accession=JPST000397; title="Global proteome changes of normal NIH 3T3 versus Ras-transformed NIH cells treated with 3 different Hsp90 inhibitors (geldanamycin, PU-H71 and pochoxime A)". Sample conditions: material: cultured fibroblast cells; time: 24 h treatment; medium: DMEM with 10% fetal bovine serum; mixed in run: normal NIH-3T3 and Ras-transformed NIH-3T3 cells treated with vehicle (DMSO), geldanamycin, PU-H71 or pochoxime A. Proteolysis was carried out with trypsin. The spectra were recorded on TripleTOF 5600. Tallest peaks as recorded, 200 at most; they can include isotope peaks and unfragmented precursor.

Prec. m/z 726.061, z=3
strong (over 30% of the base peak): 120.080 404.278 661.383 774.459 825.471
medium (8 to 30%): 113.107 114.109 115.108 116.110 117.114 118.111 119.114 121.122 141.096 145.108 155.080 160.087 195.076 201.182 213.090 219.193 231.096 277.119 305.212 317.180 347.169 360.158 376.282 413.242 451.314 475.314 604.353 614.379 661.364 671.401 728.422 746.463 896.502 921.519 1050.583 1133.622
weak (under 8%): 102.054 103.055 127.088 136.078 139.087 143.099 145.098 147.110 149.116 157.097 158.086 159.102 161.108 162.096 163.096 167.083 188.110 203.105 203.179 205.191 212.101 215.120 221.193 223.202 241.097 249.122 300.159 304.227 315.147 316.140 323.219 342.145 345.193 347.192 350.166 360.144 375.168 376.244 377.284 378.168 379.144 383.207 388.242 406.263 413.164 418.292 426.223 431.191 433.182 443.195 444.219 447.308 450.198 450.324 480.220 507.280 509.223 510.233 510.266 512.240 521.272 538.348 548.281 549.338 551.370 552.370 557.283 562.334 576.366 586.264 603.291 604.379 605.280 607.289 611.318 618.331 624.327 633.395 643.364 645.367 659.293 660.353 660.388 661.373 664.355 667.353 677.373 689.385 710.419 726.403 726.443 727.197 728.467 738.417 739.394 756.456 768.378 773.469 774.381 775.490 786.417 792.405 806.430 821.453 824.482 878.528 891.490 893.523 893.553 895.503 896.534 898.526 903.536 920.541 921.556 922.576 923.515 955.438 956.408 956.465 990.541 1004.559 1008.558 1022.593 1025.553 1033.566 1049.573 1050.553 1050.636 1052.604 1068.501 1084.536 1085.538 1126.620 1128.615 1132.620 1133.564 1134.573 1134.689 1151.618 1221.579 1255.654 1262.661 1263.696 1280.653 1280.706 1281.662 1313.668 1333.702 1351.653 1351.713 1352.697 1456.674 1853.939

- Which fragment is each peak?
  y1 +K(+304.21): 451.314
y2 +Y: 614.379
y3 +G: 671.401
y4 +G: 728.422
y5 +P: 825.471
y5 2+: 413.242
y6 +A: 896.502
y7 +E: 1025.553
y9 +ET: 1255.654
b1 +(+304.21)-V: 404.278
b2 +A: 475.314
b3 +E: 604.353
b4 +G: 661.383
b5 +I: 774.459
b6 +F: 921.519
b7 +E: 1050.583
b8 +T: 1151.618
b9 +E: 1280.653
b10 +A: 1351.713
b4-H2O: 643.364
b5-H2O: 756.456
b6-H2O: 903.536
b8-H2O: 1133.622
b9-H2O: 1262.661
b10-H2O: 1333.702
a1: 376.282
a3: 576.366
a5: 746.463
internal PG: 155.080
internal PGG: 212.101
internal ET: 231.096
E immonium: 102.054
Y immonium: 136.078
intact tag: 305.212
reporter: 113.107
reporter: 114.109
reporter: 115.108
reporter: 116.110
reporter: 117.114
reporter: 118.111
reporter: 119.114
reporter: 121.122
a1 iso1: 377.284
b9 iso1: 1281.662

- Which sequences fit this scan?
  (+304.21)-VAEGIFETEAPGGYK(+304.21)
How sure: 0.99
Alternative assignments: none found

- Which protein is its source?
  Glyoxalase domain-containing protein 4 (Glod4, Q9CPV4), residues 110 to 124.

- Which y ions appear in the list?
  y1, y2, y3, y4, y5, y6, y7 and y9.

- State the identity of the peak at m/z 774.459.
  The signal at m/z 774.459 is annotated b5: the first 5 residues (VAEGI), charge 1+.